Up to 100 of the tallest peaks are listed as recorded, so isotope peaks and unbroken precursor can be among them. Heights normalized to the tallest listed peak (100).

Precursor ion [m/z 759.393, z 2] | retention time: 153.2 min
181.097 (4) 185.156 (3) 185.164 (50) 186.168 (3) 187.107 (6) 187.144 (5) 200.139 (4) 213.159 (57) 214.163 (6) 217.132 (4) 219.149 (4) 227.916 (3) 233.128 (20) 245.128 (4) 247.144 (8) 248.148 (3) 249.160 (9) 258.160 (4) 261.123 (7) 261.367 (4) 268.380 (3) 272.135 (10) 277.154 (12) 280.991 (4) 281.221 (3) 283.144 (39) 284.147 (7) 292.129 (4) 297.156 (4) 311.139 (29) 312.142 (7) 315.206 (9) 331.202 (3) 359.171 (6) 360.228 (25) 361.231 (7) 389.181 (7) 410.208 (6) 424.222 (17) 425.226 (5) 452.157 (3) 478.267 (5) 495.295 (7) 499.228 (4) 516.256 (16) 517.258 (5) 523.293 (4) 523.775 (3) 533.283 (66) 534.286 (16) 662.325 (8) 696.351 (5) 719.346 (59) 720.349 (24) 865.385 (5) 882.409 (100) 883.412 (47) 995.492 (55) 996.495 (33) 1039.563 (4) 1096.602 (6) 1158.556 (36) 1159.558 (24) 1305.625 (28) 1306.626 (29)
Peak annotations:
ion	m/z
a2	185.164
a2 M+1	186.168
b2	213.159
b2 M+1	214.163
int PF-CO	217.132
int VF-CO	219.149
int PF	245.128
int VF	247.144
int VF M+1	248.148
int YL-CO	249.160
y2-NH3	272.135
int YL	277.154
int FY-CO	283.144
int FY-CO M+1	284.147
int FY	311.139
int FY M+1	312.142
int PFN	359.171
b3	360.228
b3 M+1	361.231
int VFY	410.208
int FYL	424.222
int FYL M+1	425.226
a4	495.295
y4-NH3	516.256
y4-NH3 M+1	517.258
b4	523.293
y4	533.283
y4 M+1	534.286
y5	662.325
y6	719.346
y6 M+1	720.349
y7-NH3	865.385
y7	882.409
y7 M+1	883.412
y8	995.492
y8 M+1	996.495
y9	1158.556
y9 M+1	1159.558
y10	1305.625
y10 M+1	1306.626
Best candidate: LVFYLYGEPFNR (0.99)
PTMs: none
Formula: C75H104N16O18
Calculated monoisotopic mass: 1516.7715 Da
Bond coverage: 7 of 11
From protein: Photosystem P840 reaction center, large subunit (CT2020, Q8KAY0)
Residues: 316-327
Neutral mass: 1516.771 Da
Order taken from the database: L1-V2, P9-R12

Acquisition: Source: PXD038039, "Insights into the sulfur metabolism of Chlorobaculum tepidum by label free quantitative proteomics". Material from Chlorobaculum tepidum TLS was analysed. Sample conditions: material: whole cell lysate; time: 20 hours post incubation. The proteins underwent trypsin digestion. Fragmentation method: HCD.